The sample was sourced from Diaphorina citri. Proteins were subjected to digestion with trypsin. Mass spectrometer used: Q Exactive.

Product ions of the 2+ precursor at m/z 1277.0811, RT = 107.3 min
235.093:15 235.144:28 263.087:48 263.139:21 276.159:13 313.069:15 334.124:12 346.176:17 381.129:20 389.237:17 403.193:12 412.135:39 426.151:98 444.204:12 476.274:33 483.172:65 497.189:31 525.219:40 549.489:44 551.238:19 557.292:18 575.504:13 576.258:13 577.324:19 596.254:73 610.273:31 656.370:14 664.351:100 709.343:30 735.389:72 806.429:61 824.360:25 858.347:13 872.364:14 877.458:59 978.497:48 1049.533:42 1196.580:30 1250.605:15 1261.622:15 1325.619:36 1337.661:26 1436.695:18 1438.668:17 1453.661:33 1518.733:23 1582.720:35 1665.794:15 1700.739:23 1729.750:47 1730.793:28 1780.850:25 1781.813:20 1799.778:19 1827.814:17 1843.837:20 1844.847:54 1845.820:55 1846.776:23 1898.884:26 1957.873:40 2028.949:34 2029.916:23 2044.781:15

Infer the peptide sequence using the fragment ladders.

The neutral mass is 2552.148 Da for the 2+ precursor at m/z 1277.0811.

y ions: C-terminus first, starting mass water plus a proton (19.018):
y2 276.159: +257.141 = a gap that may be E + K, or R + T (this step gives no order)
y3 389.237: +113.078 = L/I
y4 476.274: +87.037 = S
y5 577.324: +101.050 = T
y6 664.351: +87.027 = S
y7 735.389: +71.038 = A
y8 806.429: +71.040 = A
y9 877.458: +71.029 = A
y10 978.497: +101.039 = T
y11 1049.533: +71.036 = A
y12 1196.580: +147.047 = M(+15.99)
y13 1325.619: +129.039 = E
y14 1453.661: +128.042 = Q
y15 1582.720: +129.059 = E
y(n) 2028.949: +446.229 = a gap, left open
From: last y ion; to: whole peptide (MH+); difference: 524.21 = a gap, left open

b series from the N-terminal end, starting value H+ (1.007):
b2 263.087: +262.080 = a gap that may be C(+45.99) + L/I, or D + F, or D + M(+15.99), or M + M (this step gives no order)
b3 426.151: +163.064 = Y
b4 525.219: +99.068 = V
b5 596.254: +71.035 = A
b6 709.343: +113.089 = L/I
b7 824.360: +115.017 = D

Across the two ladders, b 824.360 to the complement of y 1582.720: 147.08 = F

What the steps support is {262.080}YVALDFEQEM(+15.99)ATAAASTSL{257.141}; they leave the rest open. Each L may be isoleucine.

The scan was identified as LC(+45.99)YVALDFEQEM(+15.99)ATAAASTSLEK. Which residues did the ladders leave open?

Gap 262.080 -> LC(+45.99) (262.081)
Gap 257.141 -> EK (257.138)
Its calculated mass is 2552.148 Da, and the precursor gives 2552.148.

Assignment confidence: secure
Assigned peaks:
235.093,a2
235.144,internal-YV-CO
263.087,b2
263.139,internal-YV
276.159,y2
313.069,internal-C(+45.99)Y
389.237,y3
412.135,internal-C(+45.99)YV
426.151,b3
476.274,y4
483.172,internal-C(+45.99)YVA
525.219,b4
577.324,y5
596.254,b5
664.351,y6
709.343,b6
735.389,y7
806.429,y8
824.360,b7
877.458,y9
978.497,y10
1049.533,y11
1196.580,y12
1261.622,y13-CH4SO
1325.619,y13
1453.661,y14
1518.733,y15-CH4SO
1582.720,y15
1665.794,y16-CH4SO
1729.750,b15-H2O
1827.814,y17-NH3
1844.847,y17
1957.873,y18
2028.949,y19